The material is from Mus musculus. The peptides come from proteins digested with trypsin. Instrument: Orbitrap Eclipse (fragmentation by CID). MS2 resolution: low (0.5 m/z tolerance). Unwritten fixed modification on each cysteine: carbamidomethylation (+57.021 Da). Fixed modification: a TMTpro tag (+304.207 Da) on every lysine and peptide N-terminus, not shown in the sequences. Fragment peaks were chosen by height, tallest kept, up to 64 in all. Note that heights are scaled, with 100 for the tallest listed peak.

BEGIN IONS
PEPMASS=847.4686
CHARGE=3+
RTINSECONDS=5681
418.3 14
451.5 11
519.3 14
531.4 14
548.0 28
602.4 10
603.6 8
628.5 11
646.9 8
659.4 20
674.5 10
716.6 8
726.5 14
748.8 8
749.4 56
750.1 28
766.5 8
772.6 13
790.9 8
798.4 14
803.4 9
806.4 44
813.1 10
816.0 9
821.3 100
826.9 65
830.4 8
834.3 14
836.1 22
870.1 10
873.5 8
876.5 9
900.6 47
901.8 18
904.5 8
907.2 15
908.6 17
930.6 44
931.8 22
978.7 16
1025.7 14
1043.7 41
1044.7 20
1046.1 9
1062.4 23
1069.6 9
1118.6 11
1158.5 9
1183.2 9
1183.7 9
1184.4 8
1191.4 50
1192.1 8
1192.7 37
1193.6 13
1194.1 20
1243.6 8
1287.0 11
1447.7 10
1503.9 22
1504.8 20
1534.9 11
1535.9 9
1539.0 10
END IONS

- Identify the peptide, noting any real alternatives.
  LIAGIQHGCQDIGAQSLSVLR, 99%

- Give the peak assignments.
  b1+ = 418.3, b7++ = 519.3, b2+ = 531.4, b8++ or y15+++ = 548.0, b3+ = 602.4, b4+ = 659.4, y6+ = 674.5, b11++ = 749.4, b5+ = 772.6, b12++ = 806.4, y15++ = 821.3, b14++ = 870.1, y8+ = 873.5, b6+ = 900.6, b6+ M+1 = 901.8, y9+ = 930.6, y9+ M+1 = 931.8, y10+ = 1043.7, y10+ M+1 = 1044.7, y20++ = 1062.4, b20++ = 1183.7, y14+ = 1503.9, y14+ M+1 = 1504.8

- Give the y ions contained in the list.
  y6, y8, y9, y10, y14, y15 and y20.